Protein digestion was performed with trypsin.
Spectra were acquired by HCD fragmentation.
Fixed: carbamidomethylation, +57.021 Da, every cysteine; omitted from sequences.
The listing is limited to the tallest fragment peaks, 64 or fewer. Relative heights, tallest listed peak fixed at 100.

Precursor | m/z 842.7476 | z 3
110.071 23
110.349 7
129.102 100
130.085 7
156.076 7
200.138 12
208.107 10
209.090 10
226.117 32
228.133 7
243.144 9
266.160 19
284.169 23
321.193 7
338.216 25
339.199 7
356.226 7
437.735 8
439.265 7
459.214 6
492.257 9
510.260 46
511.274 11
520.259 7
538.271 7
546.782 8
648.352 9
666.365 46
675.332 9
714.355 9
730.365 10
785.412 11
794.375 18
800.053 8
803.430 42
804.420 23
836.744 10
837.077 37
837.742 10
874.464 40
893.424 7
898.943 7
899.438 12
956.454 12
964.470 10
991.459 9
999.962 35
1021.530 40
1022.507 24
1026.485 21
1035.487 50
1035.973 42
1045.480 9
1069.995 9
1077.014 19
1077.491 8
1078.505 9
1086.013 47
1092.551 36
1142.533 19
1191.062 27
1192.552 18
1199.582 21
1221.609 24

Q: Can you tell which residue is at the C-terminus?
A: Lysine, symbol K.

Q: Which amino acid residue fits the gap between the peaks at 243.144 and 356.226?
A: The match is leucine or isoleucine (L/I): gap 113.082, residue mass 113.084.

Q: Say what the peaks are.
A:
imm. H: 110.071
y1-H2O: 129.102
y1-NH3: 130.085
int. NL-CO: 200.138
b2-NH3: 226.117
int. NL: 228.133
b2: 243.144
y2-H2O: 266.160
y2: 284.169
b3-H2O: 338.216
b3-NH3: 339.199
b3: 356.226
y7 2+: 437.735
b4-H2O: 439.265
y4-H2O: 492.257
y4: 510.260
y8 2+: 511.274
int. HRPE: 520.259
y9-NH3 2+: 538.271
y9 2+: 546.782
y5-H2O: 648.352
y5: 666.365
b7: 730.365
y6-H2O: 785.412
y21 3+: 800.053
y6: 803.430
precursor-H2O 3+: 836.744
precursor-NH3 3+: 837.077
y7: 874.464
y15 2+: 898.943
y15 2+ isotope: 899.438
y16 2+: 956.454
y17-NH3 2+: 991.459
y17 2+: 999.962
y8: 1021.530
y18-H2O 2+: 1026.485
y18 2+: 1035.487
b10-H2O: 1045.480
y19-H2O 2+: 1077.014
y19-NH3 2+: 1077.491
y19 2+: 1086.013
y9: 1092.551
y20 2+: 1142.533
y21-NH3 2+: 1191.062
b11: 1192.552
y21 2+: 1199.582
y10: 1221.609

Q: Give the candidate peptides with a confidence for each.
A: KNLTASDMTTELEAFAHRPEHK
Reliability: 0.99